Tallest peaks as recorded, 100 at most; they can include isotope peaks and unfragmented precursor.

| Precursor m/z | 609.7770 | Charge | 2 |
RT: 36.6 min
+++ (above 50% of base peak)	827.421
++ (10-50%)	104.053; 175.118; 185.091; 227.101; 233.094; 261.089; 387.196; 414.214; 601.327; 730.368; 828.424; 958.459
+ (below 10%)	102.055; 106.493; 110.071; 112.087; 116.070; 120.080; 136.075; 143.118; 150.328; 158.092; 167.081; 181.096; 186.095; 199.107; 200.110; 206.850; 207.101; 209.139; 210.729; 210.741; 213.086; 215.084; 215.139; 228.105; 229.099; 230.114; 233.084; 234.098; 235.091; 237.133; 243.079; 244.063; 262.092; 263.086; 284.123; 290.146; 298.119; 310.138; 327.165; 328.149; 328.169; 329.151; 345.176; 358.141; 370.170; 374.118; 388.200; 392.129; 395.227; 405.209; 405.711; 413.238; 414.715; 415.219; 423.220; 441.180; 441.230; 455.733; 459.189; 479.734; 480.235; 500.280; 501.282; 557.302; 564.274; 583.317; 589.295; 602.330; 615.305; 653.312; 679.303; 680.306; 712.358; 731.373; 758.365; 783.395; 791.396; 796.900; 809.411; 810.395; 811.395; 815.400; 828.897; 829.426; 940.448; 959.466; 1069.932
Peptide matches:
1. EMMPETLPDR, probability 0.99
Precursor error: -2.1 ppm
Protein match: Microtubule-associated protein futsch-like (LOC116298974, A0A6P8ICI1)
Order not fixed by the main ion series: E1-M2
Ion assignments: y1 (175.118), y2 (290.146), y3 (387.196), y4 (500.280), y5 (601.327), y6 (730.368), y7 (827.421), y7(2+) (414.214), y8 (958.459), y8(2+) (479.734), b2 (261.089), b3 (392.129), y1-NH3 (158.092), y3-NH3 (370.170), y5-H2O (583.317), y6-H2O (712.358), y7-H2O (809.411), y7-NH3 (810.395), y7-H2O(2+) (405.209), y8-H2O (940.448), b2-H2O (243.079), b3-H2O (374.118), a1 (102.055), a2 (233.094), int PD-CO (185.091), int PE-CO (199.107), int PD (213.086), int TL (215.139), int PE (227.101), int MP (229.099), int MM-CO (235.091), int MM (263.086), int PET-H2O (310.138), int PET (328.149), int MPE (358.141), int PETL (441.230), int MPET (459.189), int PETLPD (653.312), M immonium (104.053), R-NH3 immonium (112.087), int PD-CO 13C (186.095), int PE-CO 13C (200.110), int PE 13C (228.105), a2 13C (234.098), b2 13C (262.092), int PET 13C (329.151), y3 13C (388.200), y7-H2O(2+) 13C (405.711), y7(2+) 13C (414.715), y7(2+) 13C2 (415.219), y8(2+) 13C (480.235), y4 13C (501.282), y5 13C (602.330), y6 13C (731.373), y7-NH3 13C (811.395), y7 13C (828.424), y7 13C2 (829.426), y8 13C (959.466)

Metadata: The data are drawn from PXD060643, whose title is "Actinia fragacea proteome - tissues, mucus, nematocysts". Sample organism: Actinia fragacea. Experimental condition: extract: SDT buffer protein extract, trypsin digest. Protease for the digest: trypsin. Fragmentation was carried out by HCD, with Q Exactive HF as the instrument.